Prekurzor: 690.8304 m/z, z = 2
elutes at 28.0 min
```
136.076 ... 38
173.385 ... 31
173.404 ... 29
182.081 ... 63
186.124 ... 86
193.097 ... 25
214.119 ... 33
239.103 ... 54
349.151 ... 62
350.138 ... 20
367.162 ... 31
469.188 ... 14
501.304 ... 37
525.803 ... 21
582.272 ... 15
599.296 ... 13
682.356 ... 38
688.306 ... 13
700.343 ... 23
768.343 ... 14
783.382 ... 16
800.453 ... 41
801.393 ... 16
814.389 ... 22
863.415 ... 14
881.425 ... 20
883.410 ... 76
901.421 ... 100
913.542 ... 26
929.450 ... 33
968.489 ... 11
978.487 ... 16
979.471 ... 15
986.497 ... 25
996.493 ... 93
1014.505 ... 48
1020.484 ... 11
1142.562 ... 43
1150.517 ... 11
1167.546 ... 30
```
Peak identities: b8 901.421 | b9-H2O 996.493 | a2 186.124 | b8-H2O 883.410 | y1 182.081 | y3-H2O 349.151 | y2 239.103 | b9 1014.505 | b10 1142.562 | imm Y 136.076 | b2 214.119 | y3 367.162 | y10 1167.546 | b6 700.343 | b7 814.389 | y3-NH3 350.138 | b5-NH3 582.272 | b5 599.296 | y10-NH3 1150.517 | y9 1020.484
Shortlist:
#1 NVFTHTNSIQGY - high, 99%
Theoretical neutral mass: 1379.6470 Da | Cleavages seen: 9 of 11 | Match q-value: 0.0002 | Source protein: Bacterial membrane protein YfhO (FEAC_03120, A0A0D8FXK0) | Protein positions: 556-567 | Protein's organism: Ferrimicrobium acidiphilum | Observed mass: 1379.646 Da | Termini: one end was not made by the enzyme | Residues the ladder does not order: N1-V2, T4-H5

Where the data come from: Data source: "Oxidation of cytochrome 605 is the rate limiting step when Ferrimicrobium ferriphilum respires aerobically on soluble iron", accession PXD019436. The sample originates from Ferrimicrobium acidiphilum DSM 19497. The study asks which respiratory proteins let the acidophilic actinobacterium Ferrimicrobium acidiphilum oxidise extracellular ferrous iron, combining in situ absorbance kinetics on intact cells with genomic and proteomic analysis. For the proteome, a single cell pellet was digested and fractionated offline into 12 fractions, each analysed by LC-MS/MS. Recorded for this sample: run type: fraction series; strain: DSM 19497; material: cells; fraction: basic reverse phase fraction 09. Proteins were subjected to digestion with trypsin. Acquisition details: instrument Orbitrap Fusion, fragmentation HCD.